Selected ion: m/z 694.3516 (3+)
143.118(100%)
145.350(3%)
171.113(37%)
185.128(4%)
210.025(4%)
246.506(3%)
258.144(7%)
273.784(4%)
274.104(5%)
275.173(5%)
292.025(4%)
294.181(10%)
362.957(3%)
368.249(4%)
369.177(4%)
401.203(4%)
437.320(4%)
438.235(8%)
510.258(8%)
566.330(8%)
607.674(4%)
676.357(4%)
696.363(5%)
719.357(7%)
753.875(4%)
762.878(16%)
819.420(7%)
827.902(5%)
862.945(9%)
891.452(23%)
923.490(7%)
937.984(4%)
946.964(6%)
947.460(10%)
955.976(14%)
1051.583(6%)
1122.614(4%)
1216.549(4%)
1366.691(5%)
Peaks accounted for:
y(2)+	275.173
y(3)+	438.235
y(4)+	566.330
y(7)+	923.490
y(8)+	1051.583
y(9)+	1122.614
y(11)+	1366.691
y(12)++	719.357
y(13)++	762.878
y(14)++	819.420
y(15)++	862.945
y(16)++	891.452
y(17)++	955.976
b(2)+	171.113
y(2)-NH3+	258.144
y(13)-H2O++	753.875
y(17)-H2O++	946.964
y(17)-NH3++	947.460
a(2)+	143.118
internal-EGS	274.104
Candidate: GLEGSLSADEAKEVEKYQK
Estimated confidence: 99%
PTMs: none
Chemical formula: C89H145N23O34
Error: +0.3 ppm
Bonds covered: 13 of 18
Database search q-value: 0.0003
Source protein: Uncharacterized protein (CHLRE_07g338050v5, A8JCE9)
Observed mass: 2080.033 Da
Order taken from the database: G1-L2, D9-E10, E13-E15, Q18-K19

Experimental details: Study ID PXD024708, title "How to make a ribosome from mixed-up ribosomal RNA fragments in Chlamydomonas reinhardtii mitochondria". Derived from Chlamydomonas reinhardtii. Digest: trypsin. The data come from Q Exactive.